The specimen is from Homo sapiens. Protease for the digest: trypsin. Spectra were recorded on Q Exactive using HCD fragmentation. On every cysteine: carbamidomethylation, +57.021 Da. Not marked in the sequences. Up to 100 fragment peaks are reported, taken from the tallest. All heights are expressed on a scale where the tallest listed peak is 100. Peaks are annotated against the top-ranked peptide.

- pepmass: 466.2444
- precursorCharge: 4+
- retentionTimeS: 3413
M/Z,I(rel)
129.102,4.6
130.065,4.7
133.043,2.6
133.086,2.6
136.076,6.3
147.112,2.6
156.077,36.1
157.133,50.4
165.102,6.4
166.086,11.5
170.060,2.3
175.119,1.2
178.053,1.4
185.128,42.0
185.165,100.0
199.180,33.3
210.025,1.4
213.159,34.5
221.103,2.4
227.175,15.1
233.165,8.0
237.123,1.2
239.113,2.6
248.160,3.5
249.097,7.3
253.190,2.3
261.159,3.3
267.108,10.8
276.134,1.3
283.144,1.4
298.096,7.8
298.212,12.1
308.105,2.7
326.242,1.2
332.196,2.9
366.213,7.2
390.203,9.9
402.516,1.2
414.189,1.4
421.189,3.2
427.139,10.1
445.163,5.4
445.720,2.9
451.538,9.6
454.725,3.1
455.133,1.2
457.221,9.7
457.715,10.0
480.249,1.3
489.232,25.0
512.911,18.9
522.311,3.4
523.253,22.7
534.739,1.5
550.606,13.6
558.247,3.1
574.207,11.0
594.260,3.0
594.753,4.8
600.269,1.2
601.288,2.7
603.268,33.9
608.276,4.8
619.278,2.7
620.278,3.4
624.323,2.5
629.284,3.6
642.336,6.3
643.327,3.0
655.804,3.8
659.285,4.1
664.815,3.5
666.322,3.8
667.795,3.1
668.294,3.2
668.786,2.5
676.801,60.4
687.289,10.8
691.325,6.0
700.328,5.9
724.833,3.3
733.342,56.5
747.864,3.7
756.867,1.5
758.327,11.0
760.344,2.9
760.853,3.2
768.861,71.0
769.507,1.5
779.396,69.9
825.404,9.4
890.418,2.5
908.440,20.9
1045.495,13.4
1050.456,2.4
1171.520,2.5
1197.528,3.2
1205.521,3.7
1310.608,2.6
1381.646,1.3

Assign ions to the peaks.
  133.043 immonium C(cam)
  156.077 y1
  157.133 int LA-CO
  185.128 int LA
  185.165 a2
  199.180 int LL-CO
  213.159 b2
  227.175 int LL
  233.165 int LF-CO
  239.113 int HE-CO
  249.097 int HE-H2O
  261.159 int LF
  267.108 int HE
  298.096 int CH
  298.212 int LLA
  308.105 int FC
  326.242 b3
  332.196 int ALF
  366.213 y3
  390.203 y6++
  402.516 y9+++
  414.189 int PCR
  421.189 int LFC
  427.139 int CHE
  445.163 int FCH
  445.720 y7-H2O++
  451.538 y10+++
  454.725 y7++
  489.232 y11+++
  512.911 y12+++
  522.311 y4
  523.253 y8++
  550.606 y13+++
  558.247 int LFCH
  574.207 int FCHE
  594.260 y9-H2O++
  594.753 y9-NH3++
  603.268 y9++
  667.795 y10-H2O++
  668.294 y10-NH3++
  676.801 y10++
  724.833 y11-NH3++
  733.342 y11++
  760.344 y12-NH3++
  768.861 y12++
  779.396 y6
  825.404 y13++
  908.440 y7
  1045.495 y8
  1205.521 y9

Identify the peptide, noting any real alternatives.
VLLALFCHEPCRPLH, firm

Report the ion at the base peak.
The ion a2 gives the peak at m/z 185.165; it corresponds to the first 2 residues (VL), charge 1+, minus CO.

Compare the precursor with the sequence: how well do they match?
The calculated m/z is 466.2446, so the error is -0.3 ppm.

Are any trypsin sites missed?
No.